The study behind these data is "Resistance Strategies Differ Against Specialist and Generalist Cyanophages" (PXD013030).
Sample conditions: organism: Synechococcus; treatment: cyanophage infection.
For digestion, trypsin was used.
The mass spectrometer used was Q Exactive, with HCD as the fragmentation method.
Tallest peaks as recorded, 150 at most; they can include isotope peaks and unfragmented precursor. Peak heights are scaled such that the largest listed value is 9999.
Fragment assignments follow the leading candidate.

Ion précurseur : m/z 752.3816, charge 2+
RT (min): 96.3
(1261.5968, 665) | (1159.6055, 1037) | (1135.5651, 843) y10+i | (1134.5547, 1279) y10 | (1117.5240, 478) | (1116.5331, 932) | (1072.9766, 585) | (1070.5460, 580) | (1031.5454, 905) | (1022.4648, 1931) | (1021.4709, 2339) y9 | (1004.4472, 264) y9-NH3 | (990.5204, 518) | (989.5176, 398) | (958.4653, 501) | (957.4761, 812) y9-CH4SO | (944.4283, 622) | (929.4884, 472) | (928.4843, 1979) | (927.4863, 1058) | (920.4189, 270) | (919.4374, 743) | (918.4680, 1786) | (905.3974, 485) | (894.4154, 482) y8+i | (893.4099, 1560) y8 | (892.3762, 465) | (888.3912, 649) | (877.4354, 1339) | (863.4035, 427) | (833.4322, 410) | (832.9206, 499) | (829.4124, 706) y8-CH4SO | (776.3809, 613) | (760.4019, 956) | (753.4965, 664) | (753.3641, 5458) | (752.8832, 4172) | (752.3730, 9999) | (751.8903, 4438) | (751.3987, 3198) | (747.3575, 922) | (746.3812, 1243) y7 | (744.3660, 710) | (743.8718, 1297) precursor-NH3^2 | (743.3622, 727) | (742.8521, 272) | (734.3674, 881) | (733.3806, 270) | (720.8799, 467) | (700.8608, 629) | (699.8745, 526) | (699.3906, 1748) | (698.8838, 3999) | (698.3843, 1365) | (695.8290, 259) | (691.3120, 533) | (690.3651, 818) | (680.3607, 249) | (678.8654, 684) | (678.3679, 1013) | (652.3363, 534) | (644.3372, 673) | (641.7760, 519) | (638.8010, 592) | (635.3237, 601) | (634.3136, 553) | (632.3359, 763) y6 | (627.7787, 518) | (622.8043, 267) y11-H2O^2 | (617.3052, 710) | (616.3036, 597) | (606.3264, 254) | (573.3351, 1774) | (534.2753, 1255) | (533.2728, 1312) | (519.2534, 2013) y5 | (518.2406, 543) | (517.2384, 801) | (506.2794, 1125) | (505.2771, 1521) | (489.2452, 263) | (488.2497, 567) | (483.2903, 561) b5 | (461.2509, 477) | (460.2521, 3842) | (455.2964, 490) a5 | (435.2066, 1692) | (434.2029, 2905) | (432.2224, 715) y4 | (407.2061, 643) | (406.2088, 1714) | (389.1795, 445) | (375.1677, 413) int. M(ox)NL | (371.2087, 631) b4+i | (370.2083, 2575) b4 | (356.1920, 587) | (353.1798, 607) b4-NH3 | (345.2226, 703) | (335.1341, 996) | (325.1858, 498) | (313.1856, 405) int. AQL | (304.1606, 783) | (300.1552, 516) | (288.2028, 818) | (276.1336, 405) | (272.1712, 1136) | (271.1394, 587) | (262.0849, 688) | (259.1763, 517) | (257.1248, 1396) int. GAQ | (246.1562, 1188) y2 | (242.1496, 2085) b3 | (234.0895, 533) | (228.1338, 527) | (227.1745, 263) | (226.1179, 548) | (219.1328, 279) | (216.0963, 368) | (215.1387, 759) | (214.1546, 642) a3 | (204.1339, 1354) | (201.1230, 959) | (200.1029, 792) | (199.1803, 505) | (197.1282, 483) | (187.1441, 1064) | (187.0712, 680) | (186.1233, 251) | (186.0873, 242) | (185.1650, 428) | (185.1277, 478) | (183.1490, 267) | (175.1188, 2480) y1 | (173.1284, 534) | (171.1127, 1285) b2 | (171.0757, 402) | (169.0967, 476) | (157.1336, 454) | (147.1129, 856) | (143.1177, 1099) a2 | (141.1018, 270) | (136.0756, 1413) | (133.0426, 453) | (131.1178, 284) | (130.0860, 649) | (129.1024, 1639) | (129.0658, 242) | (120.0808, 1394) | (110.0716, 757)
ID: IGAQLQM(ox)NLSGEAR
Confidence: 99%
Other possibilities: n/a
Mods: oxidation on M7 | Calculated monoisotopic mass: 1502.7511 Da | Mass error: -1.6 ppm | Explained intensity: 20% | Backbone bonds with an ion: 11 of 13 | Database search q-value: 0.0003 | Observed mass: 1502.749 Da